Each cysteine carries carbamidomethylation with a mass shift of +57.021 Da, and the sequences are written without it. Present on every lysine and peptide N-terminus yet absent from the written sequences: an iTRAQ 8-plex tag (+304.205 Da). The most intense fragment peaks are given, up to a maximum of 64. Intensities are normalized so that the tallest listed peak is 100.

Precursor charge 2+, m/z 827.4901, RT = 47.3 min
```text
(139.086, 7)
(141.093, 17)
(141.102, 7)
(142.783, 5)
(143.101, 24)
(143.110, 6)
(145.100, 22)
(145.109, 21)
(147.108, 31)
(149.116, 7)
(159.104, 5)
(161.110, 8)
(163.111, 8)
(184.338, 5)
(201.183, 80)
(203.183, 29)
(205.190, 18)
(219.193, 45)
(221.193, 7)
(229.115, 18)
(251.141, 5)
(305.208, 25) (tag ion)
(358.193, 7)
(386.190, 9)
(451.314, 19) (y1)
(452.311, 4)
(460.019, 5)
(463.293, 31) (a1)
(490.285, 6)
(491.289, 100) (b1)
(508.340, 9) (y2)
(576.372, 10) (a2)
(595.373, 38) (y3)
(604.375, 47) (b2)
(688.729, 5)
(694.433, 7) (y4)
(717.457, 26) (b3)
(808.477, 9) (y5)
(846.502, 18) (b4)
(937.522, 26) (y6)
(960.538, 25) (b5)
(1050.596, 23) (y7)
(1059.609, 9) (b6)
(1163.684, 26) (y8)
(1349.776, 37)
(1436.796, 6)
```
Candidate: WLIENVSGK
Confidence: very high, 99%
Molecular formula: C62[13C]14H124N18[15N]2O20 | Monoisotopic mass: 1652.9711 Da | Mass error: -3.3 ppm | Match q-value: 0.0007 | From protein: RRM domain-containing protein (PCOR1329_LOCUS19925, A0ABN9RKM9) | Position in protein: 60-68

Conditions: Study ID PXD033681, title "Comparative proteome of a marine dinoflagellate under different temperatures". The sample is from Prorocentrum donghaiense. Trizol protein extraction, reduction/alkylation, trypsin digestion, C18 desalting, iTRAQ 8-plex labelling, high-pH reversed-phase fractionation, nano-LC-MS/MS on a Q Exactive. The digest was prepared with trypsin. MS2 spectra: HCD, acquired on Q Exactive.